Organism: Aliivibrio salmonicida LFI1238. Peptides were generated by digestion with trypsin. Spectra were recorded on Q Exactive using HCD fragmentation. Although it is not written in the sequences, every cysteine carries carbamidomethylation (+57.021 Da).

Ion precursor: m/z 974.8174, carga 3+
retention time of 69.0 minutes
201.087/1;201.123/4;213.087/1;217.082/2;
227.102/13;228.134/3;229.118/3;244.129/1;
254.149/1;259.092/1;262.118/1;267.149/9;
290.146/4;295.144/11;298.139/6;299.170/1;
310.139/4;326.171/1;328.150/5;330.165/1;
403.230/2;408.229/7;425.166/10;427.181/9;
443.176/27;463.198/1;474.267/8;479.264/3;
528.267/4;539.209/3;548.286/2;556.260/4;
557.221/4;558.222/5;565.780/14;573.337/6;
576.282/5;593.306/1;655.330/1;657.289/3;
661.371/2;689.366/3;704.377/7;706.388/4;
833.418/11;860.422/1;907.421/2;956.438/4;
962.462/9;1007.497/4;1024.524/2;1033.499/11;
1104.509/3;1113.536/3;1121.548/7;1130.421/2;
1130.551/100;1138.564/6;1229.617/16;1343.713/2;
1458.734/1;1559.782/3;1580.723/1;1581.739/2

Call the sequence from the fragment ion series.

A precursor at m/z 974.8174 with charge 3+ means a neutral mass of 2921.430 Da.

y series, read from the C-terminus, starting from water plus a proton (19.018):
y2 290.146: +271.128 = a mass that would fit D + R
y3 403.230: +113.084 = L/I
y4 474.267: +71.037 = A
y5 573.337: +99.070 = V
y6 704.377: +131.040 = M
y7 833.418: +129.041 = E
y8 962.462: +129.044 = E
y9 1033.499: +71.037 = A
y10 1130.551: +97.052 = P
y11 1229.617: +99.066 = V
MH+ minus the last y ion: 1692.82 = a gap of unknown composition

The b series is read from the N-terminus and starts from a proton (1.007):
b2 295.144: +294.137 = tentatively F + F
b3 408.229: +113.085 = L/I
b4 479.264: +71.035 = A
b5 593.306: +114.042 = N
b6 706.388: +113.082 = L/I
b? 1024.524: +318.136 = a gap of unknown composition
b? 1138.564: +114.040 = N
b? 1580.723: +442.159 = a gap of unknown composition

Given the precursor mass, the b ion at 1580.723 and the y ion at 1229.617 break bonds that are 113.10 apart: L/I

Sequence with mass gaps: [294.137]LANL[318.136]N[442.159]LVPAEEMVAL[271.128]. I and L are not distinguished.

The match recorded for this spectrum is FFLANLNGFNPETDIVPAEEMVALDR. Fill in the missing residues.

- FF: calculated 294.137, observed 294.137
- NGF: calculated 318.133, observed 318.136
- PETD: calculated 442.170, observed 442.159
- DR: calculated 271.128, observed 271.128
Whole peptide: calculated 2921.427 Da, measured 2921.430.

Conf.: 99%
Explained peaks:
int(AE) 201.09
int(DI-CO) 201.12
int(TD) 217.08
int(PE) 227.10
int(NL) 228.13
int(DI) 229.12
int(EE) 259.09
int(FN) 262.12
a2 267.15
y2 290.15
b2 295.14
int(PAE) 298.14
int(LAN) 299.17
int(PET-H2O) 310.14
int(PET) 328.15
int(TDI) 330.17
y3 403.23
b3 408.23
int(PAEE) 427.18
int(PETD) 443.18
y4 474.27
b4 479.26
int(PETDI) 556.26
int(PAEEM) 558.22
y10 2+ 565.78
y5 573.34
b5-NH3 576.28
b5 593.31
int(PETDIV) 655.33
int(PAEEMV) 657.29
b6-NH3 689.37
y6 704.38
b6 706.39
y7 833.42
b8-NH3 860.42
y8 962.46
b9-NH3 1007.50
b9 1024.52
y9 1033.50
b10-NH3 1121.55
y10 1130.55
b10 1138.56
y11 1229.62
b14 1580.72
b14 13C 1581.74